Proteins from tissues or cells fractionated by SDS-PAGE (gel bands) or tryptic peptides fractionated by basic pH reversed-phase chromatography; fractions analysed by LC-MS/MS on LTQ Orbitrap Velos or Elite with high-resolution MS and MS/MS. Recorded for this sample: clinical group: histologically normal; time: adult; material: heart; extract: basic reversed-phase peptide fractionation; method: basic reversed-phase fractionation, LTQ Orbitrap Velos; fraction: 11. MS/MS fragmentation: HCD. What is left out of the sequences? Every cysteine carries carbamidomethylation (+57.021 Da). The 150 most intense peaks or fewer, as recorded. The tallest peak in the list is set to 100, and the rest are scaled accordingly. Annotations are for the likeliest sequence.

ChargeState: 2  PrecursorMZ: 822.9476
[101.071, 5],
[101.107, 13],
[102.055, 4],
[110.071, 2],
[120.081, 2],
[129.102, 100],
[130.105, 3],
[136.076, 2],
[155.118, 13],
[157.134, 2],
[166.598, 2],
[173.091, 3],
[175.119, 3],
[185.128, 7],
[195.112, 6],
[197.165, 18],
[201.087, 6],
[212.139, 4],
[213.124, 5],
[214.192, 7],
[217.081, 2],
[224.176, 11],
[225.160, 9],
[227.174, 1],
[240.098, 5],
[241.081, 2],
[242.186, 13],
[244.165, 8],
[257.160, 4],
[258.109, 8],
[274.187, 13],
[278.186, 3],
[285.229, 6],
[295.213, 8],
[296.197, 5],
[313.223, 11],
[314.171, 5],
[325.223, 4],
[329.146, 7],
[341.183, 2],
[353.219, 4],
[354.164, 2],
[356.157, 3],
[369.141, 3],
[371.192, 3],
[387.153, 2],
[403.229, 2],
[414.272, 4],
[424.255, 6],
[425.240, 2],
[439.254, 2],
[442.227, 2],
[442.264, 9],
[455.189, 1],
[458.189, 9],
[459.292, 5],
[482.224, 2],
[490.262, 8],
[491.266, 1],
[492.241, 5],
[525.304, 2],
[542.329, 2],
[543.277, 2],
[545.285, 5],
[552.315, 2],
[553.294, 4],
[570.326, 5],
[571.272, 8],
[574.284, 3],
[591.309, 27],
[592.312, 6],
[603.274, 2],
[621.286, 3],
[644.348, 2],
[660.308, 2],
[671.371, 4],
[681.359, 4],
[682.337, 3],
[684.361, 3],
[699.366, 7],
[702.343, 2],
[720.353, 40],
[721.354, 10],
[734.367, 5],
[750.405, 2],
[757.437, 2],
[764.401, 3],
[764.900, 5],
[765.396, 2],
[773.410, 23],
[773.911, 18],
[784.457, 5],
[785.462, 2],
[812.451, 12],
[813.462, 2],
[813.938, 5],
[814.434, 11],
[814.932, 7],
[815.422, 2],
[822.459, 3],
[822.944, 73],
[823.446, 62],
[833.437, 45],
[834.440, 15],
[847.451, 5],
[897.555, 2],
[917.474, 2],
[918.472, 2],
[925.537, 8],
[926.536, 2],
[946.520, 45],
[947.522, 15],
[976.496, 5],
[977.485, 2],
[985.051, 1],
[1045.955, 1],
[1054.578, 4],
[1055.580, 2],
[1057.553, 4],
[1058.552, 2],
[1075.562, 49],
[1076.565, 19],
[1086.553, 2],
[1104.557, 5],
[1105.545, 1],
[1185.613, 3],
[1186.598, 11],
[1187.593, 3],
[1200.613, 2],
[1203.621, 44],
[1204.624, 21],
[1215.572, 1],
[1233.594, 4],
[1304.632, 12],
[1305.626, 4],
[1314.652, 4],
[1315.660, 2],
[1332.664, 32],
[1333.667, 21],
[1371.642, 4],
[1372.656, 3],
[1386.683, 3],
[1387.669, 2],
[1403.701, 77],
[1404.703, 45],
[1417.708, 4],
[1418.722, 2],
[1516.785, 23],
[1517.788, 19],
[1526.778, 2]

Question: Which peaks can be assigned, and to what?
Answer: Q immonium (101.071); a1 (101.107); E immonium (102.055); internal LA-CO (157.134); internal AE-CO (173.091); internal LA (185.128); internal AE (201.087); a2 (214.192); internal SE (217.081); b2-H2O (224.176); b2-NH3 (225.160); internal LI (227.174); internal EQ-H2O (240.098); b2 (242.186); y2-NH3 (257.160); internal EQ (258.109); y2 (274.187); a3 (285.229); b3-H2O (295.213); b3-NH3 (296.197); b3 (313.223); internal LAE (314.171); internal AEQ (329.146); internal EQE-H2O (369.141); internal QEL (371.192); internal EQE (387.153); y3 (403.229); a4 (414.272); b4-H2O (424.255); b4-NH3 (425.240); internal LAEQ (442.227); b4 (442.264); internal AEQE (458.189); y4 (490.262); y4 iso1 (491.266); a5 (542.329); b5-H2O (552.315); b5-NH3 (553.294); b5 (570.326); y5-NH3 (574.284); y5 (591.309); y5 iso1 (592.312); a6 (671.371); b6-H2O (681.359); b6-NH3 (682.337); b6 (699.366); y6 (720.353); y6 iso1 (721.354); b13++ (764.401); b13++ iso1 (764.900); b13++ iso2 (765.396); a7 (784.457); a7 iso1 (785.462); b7 (812.451); precursor-H2O++ (813.938); precursor-NH3++ (814.434); precursor-NH3++ iso1 (814.932); y7-H2O (815.422); precursor++ (822.944); precursor++ iso1 (823.446); y7 (833.437); y7 iso1 (834.440); b8 (925.537); b8 iso1 (926.536); y8 (946.520); y8 iso1 (947.522); b9 (1054.578); b9 iso1 (1055.580); y9-H2O (1057.553); y9-H2O iso1 (1058.552); y9 (1075.562); y9 iso1 (1076.565); y10-H2O (1185.613); y10-NH3 (1186.598); y10-NH3 iso1 (1187.593); y10 (1203.621); y10 iso1 (1204.624); y11-H2O (1314.652); y11-H2O iso1 (1315.660); y11 (1332.664); y11 iso1 (1333.667); y12-NH3 (1386.683); y12 (1403.701); y12 iso1 (1404.703); y13 (1516.785); y13 iso1 (1517.788)

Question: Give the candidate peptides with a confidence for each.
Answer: KLAEQELIETSERV 99%